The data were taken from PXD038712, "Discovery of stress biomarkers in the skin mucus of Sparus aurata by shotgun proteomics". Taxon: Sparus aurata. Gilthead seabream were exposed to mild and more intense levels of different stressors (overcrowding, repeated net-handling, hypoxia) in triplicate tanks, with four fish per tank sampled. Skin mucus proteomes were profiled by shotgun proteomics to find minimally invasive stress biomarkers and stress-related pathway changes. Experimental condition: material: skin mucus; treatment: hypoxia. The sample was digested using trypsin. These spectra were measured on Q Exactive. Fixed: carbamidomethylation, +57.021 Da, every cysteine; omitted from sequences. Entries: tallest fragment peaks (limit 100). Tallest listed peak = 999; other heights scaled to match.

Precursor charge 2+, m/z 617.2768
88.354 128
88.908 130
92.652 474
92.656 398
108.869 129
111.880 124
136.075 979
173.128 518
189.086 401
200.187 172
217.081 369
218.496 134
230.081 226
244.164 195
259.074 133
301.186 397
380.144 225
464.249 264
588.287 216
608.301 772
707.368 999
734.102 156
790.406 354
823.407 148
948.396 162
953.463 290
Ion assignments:
244.164: y2 +PK
301.186: y3 +G
464.249: y4 +Y
608.301: y6 +GS
707.368: y7 +V
217.081: b2 +SE
380.144: b3 +Y
790.406: y8-CH4SO
953.463: y9-CH4SO
189.086: a2
136.075: immonium Y
Candidates: {"SEYM[+15.9949]VGSYGPK": "almost certain"}
Modifications: oxidation on M4
Elemental formula: C54H80N12O19S
Calculated mass: 1232.5383 Da
Intensity explained: 62%
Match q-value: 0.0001
Taxon: Sparus aurata
Precursor neutral mass: 1232.539 Da
Residues the ladder does not order: S1-E2, G6-S7, P10-K11